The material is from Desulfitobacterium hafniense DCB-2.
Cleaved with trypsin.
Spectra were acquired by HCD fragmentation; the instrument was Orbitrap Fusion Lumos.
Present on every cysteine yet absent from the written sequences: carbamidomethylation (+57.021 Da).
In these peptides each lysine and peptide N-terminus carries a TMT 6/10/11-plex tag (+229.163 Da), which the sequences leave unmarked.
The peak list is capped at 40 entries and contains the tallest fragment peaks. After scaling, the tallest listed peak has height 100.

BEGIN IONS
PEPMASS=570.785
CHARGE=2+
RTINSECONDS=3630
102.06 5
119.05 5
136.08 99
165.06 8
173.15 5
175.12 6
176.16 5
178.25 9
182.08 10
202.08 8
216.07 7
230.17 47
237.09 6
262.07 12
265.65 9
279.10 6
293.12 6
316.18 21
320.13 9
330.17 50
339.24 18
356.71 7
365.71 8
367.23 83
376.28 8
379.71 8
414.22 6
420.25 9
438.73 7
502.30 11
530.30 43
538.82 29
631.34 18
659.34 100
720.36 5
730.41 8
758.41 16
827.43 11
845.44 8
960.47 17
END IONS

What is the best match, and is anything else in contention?
- HYEVSNY 0.99

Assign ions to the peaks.
182.08	y1+ +Y
367.23	b1+ +H
530.30	b2+ +Y
659.34	b3+ +E
758.41	b4+ +V
379.71	b4++
845.44	b5+ +S
279.10	y2-NH3+
827.43	b5-H2O+
414.22	b5-H2O++
339.24	a1+
502.30	a2+
631.34	a3+
730.41	a4+
202.08	int(SN)
293.12	int(YE)
102.06	immonium E
136.08	immonium Y
230.17	cleaved tag

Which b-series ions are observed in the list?
b1, b2, b3, b4 and b5.